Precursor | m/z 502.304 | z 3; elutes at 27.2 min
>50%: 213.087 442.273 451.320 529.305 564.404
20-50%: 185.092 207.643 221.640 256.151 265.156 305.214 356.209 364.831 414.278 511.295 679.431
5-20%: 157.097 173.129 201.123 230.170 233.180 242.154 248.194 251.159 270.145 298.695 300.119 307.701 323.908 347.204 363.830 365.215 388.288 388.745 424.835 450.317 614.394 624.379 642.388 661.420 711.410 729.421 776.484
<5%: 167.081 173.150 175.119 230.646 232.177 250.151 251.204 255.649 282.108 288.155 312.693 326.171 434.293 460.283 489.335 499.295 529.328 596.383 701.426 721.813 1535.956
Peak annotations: 451.32 is y1 +K(+304.21); 564.40 is y2 +L; 679.43 is y3 +D; 776.48 is y4 +P; 388.75 is y4++; 442.27 is b1 +(+304.21)-H; 221.64 is b1++; 529.31 is b2 +S; 265.16 is b2++; 642.39 is b3 +L; 729.42 is b4 +S; 365.22 is b4++; 434.29 is y1-NH3; 661.42 is y3-H2O; 511.30 is b2-H2O; 256.15 is b2-H2O++; 624.38 is b3-H2O; 312.69 is b3-H2O++; 711.41 is b4-H2O; 356.21 is b4-H2O++; 414.28 is a1; 614.39 is a3; 701.43 is a4; 157.10 is internal SP-CO; 167.08 is internal SP-H2O; 173.13 is internal SL-CO; 185.09 is internal SP; 201.12 is internal SL; 213.09 is internal PD; 270.15 is internal SLS-H2O; 282.11 is internal SPD-H2O; 288.16 is internal SLS; 300.12 is internal SPD; 326.17 is internal PDL; 305.21 is cleaved tag
Proposed peptides:
1. (+304.21)-HSLSPDLK(+304.21) [firm]
Modified residues: a TMTpro tag on the N-terminus and a TMTpro tag on K8 | Formula: C55[13C]14H115N13[15N]4O19 | Theoretical neutral mass: 1503.8906 Da | Intensity explained: 77% | Backbone bonds with an ion: 7 of 7 | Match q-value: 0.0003 | Neutral mass: 1503.890 Da | Order not shown by the fragments: none

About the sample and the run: Species: Rattus norvegicus. Conditions of this sample: material: whole brain. Protein cleavage by trypsin. Peptides were fragmented with HCD and the spectra were recorded on Orbitrap Fusion.